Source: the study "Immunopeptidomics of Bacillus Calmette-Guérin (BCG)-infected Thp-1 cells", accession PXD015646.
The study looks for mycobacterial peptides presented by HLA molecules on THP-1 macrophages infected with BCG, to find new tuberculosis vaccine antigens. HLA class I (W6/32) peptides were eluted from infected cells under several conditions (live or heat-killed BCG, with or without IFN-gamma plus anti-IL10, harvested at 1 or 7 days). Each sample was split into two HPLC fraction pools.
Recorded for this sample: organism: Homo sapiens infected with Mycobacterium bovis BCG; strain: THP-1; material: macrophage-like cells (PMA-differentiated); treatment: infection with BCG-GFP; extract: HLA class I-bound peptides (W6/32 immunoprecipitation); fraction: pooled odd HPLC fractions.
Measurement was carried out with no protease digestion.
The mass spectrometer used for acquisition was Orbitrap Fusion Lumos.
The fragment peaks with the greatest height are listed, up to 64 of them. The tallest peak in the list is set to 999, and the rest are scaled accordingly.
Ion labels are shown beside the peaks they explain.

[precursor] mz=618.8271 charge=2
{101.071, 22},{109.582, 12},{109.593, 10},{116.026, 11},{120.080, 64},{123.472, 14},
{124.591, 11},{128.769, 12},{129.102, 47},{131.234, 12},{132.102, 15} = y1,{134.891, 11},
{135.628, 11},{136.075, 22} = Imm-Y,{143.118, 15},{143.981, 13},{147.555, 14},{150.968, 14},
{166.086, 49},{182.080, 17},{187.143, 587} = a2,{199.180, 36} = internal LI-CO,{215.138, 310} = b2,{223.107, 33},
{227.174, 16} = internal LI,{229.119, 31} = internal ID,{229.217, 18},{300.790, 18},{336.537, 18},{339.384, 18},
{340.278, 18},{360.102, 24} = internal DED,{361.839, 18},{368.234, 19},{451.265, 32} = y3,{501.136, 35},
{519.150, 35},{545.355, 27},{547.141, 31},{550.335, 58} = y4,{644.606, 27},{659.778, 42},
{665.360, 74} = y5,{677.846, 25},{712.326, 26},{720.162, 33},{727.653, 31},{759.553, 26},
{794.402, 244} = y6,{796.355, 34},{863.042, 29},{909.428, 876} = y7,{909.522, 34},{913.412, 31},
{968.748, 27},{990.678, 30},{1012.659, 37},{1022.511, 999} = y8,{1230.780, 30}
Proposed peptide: TLIDEDVYRL (confidence 99%)
Precursor mass error: -0.1 ppm | Share of listed intensity explained: 75% | Cleavages seen: 7 of 9 | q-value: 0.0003 | Protein: Acidic fibroblast growth factor intracellular-binding protein (FIBP, O43427) | Observed mass: 1235.640 Da